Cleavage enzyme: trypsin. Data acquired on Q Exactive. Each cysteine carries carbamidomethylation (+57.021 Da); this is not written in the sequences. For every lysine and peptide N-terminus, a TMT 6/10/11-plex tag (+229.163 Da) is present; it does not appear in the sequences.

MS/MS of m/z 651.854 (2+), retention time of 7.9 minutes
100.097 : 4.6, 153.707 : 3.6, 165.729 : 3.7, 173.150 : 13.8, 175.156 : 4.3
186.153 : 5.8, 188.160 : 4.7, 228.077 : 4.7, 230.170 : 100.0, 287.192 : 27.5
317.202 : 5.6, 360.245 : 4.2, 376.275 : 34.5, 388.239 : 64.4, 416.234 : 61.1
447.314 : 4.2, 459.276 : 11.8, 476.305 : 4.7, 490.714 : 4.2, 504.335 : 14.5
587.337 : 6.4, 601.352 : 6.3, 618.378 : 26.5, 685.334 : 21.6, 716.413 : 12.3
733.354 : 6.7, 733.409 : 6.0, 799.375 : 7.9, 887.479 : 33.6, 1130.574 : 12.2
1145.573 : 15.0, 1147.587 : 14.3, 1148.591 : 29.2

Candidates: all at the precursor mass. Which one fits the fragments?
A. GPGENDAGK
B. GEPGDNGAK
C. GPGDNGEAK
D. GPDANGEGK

B, which is GEPGDNGAK. The counts of b and y ions that match are 5 for A, 10 for B, 3 for C and 3 for D.

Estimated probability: 99%
Fragment ions: whole tag (230.17), b(1) (287.19), y(1) (376.28), a(2) (388.24), b(2) (416.23), y(2) (447.31), y(3) (504.34), y(4)-NH3 (601.35), y(4) (618.38), b(5) (685.33), y(5) (733.41), b(6) (799.38), y(7) (887.48)